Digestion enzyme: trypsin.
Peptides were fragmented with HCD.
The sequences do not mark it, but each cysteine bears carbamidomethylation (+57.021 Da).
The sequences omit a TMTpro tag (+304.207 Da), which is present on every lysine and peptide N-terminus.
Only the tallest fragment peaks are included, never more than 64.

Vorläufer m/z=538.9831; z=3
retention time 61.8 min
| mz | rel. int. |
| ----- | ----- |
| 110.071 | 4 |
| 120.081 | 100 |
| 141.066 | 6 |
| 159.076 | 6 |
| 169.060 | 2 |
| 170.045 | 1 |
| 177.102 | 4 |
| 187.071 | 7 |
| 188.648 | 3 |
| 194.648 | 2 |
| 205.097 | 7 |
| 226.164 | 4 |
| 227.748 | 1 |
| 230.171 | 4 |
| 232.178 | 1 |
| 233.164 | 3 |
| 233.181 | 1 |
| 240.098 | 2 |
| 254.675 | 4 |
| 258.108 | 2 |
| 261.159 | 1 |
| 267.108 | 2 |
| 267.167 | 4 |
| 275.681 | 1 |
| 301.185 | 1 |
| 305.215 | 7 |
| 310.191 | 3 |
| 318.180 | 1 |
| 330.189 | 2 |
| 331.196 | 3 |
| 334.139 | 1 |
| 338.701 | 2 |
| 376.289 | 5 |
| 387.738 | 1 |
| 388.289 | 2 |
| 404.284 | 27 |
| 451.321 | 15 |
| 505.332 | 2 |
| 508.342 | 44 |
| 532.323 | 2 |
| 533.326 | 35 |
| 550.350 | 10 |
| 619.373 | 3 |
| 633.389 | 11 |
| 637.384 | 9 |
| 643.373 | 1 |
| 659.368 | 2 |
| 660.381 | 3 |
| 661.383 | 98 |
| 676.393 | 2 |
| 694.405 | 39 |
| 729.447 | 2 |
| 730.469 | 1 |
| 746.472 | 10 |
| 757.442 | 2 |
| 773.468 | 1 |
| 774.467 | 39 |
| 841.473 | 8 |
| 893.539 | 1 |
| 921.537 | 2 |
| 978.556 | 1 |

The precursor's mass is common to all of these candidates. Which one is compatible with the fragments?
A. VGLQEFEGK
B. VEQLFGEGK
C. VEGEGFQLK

Pick B, VEQLFGEGK. Matched b and y ion counts: 7 for A, 13 for B and 4 for C.

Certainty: 99%
Peak labels:
120.081 imm. F
159.076 int. GE-CO
169.060 int. GE-H2O
177.102 int. FG-CO
187.071 int. GE
205.097 int. FG
226.164 y1(2+)
233.164 int. LF-CO
240.098 int. EQ-H2O
254.675 y2(2+)
258.108 int. EQ
261.159 int. LF
305.215 cleaved tag
310.191 y3-H2O(2+)
318.180 int. LFG
334.139 int. FGE
338.701 y4-H2O(2+)
376.289 a1
404.284 b1
451.321 y1
505.332 a2
508.342 y2
533.326 b2
619.373 y3-H2O
633.389 a3
637.384 y3
643.373 b3-H2O
661.383 b3
676.393 y4-H2O
694.405 y4
746.472 a4
757.442 b4-NH3
774.467 b4
841.473 y5
893.539 a5
921.537 b5
978.556 b6